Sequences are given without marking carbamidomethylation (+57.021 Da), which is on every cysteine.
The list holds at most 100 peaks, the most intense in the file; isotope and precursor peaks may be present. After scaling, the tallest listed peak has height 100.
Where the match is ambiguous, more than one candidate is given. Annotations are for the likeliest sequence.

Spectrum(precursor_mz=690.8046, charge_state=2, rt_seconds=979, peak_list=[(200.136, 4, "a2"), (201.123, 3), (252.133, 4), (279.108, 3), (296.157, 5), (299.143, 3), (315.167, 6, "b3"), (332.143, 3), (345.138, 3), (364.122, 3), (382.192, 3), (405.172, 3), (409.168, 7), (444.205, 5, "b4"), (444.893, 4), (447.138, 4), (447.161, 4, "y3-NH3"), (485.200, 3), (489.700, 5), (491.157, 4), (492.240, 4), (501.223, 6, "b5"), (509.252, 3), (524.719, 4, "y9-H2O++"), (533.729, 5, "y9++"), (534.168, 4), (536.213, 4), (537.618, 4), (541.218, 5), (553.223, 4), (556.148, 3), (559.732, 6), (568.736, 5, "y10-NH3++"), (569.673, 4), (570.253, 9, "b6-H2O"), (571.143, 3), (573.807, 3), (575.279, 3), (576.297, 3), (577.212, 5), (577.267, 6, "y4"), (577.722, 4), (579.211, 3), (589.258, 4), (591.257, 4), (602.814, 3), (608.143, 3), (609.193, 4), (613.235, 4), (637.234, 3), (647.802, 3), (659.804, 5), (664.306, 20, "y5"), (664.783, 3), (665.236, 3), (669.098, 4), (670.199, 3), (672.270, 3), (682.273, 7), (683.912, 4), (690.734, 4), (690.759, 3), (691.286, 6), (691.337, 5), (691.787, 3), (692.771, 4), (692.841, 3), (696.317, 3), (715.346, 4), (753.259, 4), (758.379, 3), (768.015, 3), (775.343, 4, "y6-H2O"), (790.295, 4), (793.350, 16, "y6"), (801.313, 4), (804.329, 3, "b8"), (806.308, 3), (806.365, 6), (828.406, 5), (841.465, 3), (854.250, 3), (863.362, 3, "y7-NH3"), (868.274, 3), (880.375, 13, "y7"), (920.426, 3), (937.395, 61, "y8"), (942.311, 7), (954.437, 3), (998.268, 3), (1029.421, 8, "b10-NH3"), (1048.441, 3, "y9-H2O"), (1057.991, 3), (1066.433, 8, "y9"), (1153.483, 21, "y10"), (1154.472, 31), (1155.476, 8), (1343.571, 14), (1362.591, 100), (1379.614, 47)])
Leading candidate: QVSEGSESIECR (firm, 99%)
Monoisotopic mass: 1379.5987 Da; Cleavages seen: 7 of 11; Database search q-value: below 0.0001; Precursor neutral mass: 1379.595 Da

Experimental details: Proteins were proteolysed with trypsin. The mass spectrometer was timsTOF Pro.